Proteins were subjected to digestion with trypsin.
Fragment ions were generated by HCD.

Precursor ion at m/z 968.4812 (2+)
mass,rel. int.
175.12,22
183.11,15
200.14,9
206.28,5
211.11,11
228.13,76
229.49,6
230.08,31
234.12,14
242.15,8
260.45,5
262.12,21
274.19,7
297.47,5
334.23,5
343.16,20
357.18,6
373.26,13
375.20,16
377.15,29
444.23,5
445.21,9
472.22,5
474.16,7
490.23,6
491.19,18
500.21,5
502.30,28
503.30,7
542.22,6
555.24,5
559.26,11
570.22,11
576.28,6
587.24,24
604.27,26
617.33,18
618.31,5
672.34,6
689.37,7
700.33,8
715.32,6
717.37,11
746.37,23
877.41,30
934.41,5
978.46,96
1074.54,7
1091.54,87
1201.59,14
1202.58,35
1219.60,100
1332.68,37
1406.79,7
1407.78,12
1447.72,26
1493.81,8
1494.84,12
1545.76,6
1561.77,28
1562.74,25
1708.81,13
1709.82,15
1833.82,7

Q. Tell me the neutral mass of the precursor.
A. A neutral mass of 1934.948 Da follows from (m/z − 1.00728) × 2.

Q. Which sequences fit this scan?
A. INFNDIQLTMEDEVVR - 99%

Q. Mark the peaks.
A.
ion	m/z
y1	175.12
y2	274.19
y3	373.26
y4	502.30
y5	617.33
y6	746.37
y7	877.41
y8	978.46
y9	1091.54
y10	1219.60
y11	1332.68
y12	1447.72
y13	1561.77
y14	1708.81
b2	228.13
b3	375.20
b5	604.27
b6	717.37
y10-H2O	1201.59
y10-NH3	1202.58
b2-NH3	211.11
b4-NH3	472.22
b5-NH3	587.24
b6-NH3	700.33
a2	200.14
a5	576.28
internal ND	230.08
internal NF-CO	234.12
internal IQ	242.15
internal NF	262.12
internal NDI	343.16
internal FND	377.15
internal FNDI	490.23
internal NFND	491.19
y14 M+1	1709.82

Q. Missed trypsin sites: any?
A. No missed sites.

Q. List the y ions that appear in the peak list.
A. y1, y2, y3, y4, y5, y6, y7, y8, y9, y10, y11, y12, y13 and y14.

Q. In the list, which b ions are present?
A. b2, b3, b5 and b6.